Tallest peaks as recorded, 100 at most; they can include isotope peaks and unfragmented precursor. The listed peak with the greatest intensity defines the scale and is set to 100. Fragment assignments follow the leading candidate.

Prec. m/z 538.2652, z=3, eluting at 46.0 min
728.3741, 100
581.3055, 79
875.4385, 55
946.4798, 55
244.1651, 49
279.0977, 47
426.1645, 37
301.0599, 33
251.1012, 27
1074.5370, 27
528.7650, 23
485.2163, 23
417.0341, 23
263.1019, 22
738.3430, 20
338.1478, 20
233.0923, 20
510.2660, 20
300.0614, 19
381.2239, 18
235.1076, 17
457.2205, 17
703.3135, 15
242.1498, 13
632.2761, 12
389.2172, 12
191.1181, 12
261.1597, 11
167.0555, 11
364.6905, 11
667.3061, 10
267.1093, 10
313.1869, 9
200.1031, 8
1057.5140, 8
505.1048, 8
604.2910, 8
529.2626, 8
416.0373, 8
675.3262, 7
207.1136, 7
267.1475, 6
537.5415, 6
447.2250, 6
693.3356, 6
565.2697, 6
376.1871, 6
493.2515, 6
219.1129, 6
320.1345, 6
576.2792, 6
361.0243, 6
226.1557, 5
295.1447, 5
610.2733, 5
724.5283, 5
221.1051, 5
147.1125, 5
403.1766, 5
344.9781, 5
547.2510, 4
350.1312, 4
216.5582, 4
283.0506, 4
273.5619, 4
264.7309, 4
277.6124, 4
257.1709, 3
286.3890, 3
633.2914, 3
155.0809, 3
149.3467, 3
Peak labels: y1 at 147.1125; y2 at 244.1651; y3 at 381.2239; y3^2 at 191.1181; y4 at 510.2660; y5 at 581.3055; y6 at 728.3741; y6^2 at 364.6905; y7 at 875.4385; y8 at 946.4798; y9 at 1074.5370; b2 at 279.0977; b3 at 426.1645; b5 at 667.3061; b6 at 738.3430; y2-H2O at 226.1557; y9-NH3 at 1057.5140; y9-H2O^2 at 528.7650; a2 at 251.1012; int QA at 200.1031; int AF at 219.1129; int DF-CO at 235.1076; int LQ at 242.1498; int FL at 261.1597; int DF at 263.1019; int EH at 267.1093; int FF-CO at 267.1475; int FF at 295.1447; int LQA at 313.1869; int AEH-H2O at 320.1345; int AEH at 338.1478; int DFL at 376.1871; int FLQ at 389.2172; int FAEH at 485.2163; y9-H2O^2+i at 529.2626
Proposed sequence: YDFLQAFFAEHPK
Confidence: secure, 99%
Mods: none
Chemical formula: C79H105N17O20
Monoisotopic mass: 1611.7722 Da
Share of listed intensity explained: 73%
Backbone bonds with an ion: 11 of 12
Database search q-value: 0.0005
Neutral mass: 1611.774 Da
Order not shown by the fragments: Y1-D2

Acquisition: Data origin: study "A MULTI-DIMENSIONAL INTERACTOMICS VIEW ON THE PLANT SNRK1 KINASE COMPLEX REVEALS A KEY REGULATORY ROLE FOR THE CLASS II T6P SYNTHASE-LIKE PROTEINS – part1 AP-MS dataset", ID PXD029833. Sample: Arabidopsis thaliana. For digestion, trypsin was used.